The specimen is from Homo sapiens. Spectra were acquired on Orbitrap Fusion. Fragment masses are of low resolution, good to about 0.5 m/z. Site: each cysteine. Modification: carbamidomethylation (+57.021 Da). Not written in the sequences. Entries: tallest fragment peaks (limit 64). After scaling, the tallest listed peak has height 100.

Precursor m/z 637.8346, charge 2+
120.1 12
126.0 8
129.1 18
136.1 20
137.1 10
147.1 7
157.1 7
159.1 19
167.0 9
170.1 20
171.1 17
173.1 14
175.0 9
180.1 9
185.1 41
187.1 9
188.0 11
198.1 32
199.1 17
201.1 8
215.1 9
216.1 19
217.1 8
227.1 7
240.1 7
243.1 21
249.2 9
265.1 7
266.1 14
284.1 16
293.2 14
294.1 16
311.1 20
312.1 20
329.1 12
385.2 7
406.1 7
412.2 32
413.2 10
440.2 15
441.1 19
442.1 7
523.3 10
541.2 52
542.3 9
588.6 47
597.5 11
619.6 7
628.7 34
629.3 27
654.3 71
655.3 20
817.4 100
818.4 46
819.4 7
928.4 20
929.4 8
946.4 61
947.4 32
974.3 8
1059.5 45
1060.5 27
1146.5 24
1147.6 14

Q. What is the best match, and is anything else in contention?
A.
  QSLEYLEQVR[Label:13C(6)15N(4)] (near certain)

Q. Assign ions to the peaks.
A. 185.1 y1 +R[Label:13C(6)15N(4)] | 284.1 y2 +V | 412.2 y3 +Q | 541.2 y4 +E | 654.3 y5 +L | 817.4 y6 +Y | 946.4 y7 +E | 1059.5 y8 +L | 1146.5 y9 +S | 216.1 b2 +QS | 329.1 b3 +L | 167.0 y1-H2O | 266.1 y2-H2O | 523.3 y4-H2O | 928.4 y7-H2O | 198.1 b2-H2O | 311.1 b3-H2O | 312.1 b3-NH3 | 440.2 b4-H2O | 441.1 b4-NH3 | 974.3 b8-NH3 | 188.0 a2 | 628.7 parent-H2O++ | 136.1 imm Y | 413.2 y3 iso1 | 442.1 b4-NH3 iso1 | 542.3 y4 iso1 | 655.3 y5 iso1 | 818.4 y6 iso1 | 947.4 y7 iso1 | 1060.5 y8 iso1 | 1147.6 y9 iso1

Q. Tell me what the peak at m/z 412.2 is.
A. Peak at m/z 412.2, assigned y3: the last 3 residues (QVR), charge 1+.

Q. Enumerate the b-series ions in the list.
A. b2 and b3.